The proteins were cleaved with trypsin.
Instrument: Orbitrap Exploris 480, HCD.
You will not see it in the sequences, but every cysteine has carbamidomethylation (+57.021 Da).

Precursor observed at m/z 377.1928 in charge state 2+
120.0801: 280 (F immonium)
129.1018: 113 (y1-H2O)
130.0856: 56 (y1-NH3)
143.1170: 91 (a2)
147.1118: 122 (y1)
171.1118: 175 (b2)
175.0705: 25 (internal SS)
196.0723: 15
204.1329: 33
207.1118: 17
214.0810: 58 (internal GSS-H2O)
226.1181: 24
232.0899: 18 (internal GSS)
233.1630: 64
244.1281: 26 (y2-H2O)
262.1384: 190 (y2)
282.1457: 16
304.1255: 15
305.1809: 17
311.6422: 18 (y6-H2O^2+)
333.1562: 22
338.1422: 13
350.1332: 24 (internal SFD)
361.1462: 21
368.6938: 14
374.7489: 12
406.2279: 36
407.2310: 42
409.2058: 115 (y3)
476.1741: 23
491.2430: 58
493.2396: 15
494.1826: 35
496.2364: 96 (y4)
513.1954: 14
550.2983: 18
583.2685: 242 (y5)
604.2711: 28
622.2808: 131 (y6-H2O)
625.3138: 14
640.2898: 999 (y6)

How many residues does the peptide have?
7 residues long.

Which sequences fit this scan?
LGSSFDK
Certainty: confident

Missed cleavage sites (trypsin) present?
No.

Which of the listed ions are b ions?
b2.

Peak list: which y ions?
y1, y2, y3, y4, y5 and y6.